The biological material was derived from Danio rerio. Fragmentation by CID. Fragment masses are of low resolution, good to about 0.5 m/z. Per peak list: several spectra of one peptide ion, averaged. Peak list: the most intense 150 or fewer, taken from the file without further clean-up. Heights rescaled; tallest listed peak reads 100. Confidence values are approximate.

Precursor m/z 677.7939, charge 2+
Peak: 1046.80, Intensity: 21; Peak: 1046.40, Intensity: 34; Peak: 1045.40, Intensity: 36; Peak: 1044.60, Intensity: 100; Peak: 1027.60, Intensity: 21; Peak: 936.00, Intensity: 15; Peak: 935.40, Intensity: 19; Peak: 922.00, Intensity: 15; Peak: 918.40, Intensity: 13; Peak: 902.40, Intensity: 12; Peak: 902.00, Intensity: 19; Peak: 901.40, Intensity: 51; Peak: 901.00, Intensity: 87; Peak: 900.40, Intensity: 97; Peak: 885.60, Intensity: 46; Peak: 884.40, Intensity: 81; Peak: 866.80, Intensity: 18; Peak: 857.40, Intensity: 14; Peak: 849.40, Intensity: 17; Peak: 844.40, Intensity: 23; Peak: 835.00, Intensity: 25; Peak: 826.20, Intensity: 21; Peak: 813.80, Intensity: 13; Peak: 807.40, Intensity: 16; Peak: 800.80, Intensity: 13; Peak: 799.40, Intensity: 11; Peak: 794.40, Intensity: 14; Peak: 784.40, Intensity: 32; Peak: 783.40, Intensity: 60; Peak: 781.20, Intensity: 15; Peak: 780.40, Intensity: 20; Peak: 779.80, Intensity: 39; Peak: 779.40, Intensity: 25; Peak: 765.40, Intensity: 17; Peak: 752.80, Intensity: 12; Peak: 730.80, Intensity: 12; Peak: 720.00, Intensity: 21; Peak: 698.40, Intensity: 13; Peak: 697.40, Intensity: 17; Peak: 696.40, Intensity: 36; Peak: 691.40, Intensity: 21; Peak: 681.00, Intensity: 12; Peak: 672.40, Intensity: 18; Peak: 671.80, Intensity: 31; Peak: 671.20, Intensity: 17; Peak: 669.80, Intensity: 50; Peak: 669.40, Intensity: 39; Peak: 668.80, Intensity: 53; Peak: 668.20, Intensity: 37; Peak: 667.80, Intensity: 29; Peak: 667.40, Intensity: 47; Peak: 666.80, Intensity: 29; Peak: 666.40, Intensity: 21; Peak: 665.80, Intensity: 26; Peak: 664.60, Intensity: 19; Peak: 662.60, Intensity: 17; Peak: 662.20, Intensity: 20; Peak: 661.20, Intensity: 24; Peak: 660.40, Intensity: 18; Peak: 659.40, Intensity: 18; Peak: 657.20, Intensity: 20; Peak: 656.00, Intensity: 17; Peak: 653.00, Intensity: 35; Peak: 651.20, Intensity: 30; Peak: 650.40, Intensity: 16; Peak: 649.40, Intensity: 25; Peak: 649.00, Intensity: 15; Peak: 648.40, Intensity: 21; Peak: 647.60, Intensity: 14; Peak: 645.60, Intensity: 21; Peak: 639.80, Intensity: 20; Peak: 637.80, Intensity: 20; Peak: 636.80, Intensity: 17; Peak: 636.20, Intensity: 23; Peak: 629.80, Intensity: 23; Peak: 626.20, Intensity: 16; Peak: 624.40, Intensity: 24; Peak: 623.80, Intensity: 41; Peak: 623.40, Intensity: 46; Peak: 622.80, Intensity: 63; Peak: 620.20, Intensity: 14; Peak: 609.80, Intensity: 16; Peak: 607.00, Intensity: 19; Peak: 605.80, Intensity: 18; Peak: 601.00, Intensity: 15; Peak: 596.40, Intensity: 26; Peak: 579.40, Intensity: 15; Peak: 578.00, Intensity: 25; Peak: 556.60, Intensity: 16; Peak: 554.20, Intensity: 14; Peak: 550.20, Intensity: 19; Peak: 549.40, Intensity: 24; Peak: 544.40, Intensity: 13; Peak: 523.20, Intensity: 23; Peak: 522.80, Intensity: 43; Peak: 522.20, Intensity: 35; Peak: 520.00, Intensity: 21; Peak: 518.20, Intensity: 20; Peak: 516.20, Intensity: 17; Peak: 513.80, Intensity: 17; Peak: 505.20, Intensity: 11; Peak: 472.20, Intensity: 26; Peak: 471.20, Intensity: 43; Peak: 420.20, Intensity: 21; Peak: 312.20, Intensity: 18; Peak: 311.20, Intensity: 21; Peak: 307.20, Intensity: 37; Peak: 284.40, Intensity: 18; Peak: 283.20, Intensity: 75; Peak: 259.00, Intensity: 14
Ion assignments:
307.20: y2+
420.20: y3+
549.40: y4+
696.40: y5+
783.40: y6+
884.40: y7+
1044.60: y8+
522.80: y8++
311.20: b2+
471.20: b3+
935.40: b7+
765.40: y6-H2O+
554.20: b4-H2O+
283.20: a2+
668.80: prec-H2O++
697.40: y5+ isotope
784.40: y6+ isotope
885.60: y7+ isotope
1045.40: y8+ isotope
Call: YFC[Carbamidomethyl]TSFELC[Carbamidomethyl]K (very high, 99%)
Elemental formula: C61H87N13O18S2 | Calculated mass: 1353.5733 Da | Share of listed intensity explained: 27% | Backbone bonds with an ion: 7 of 9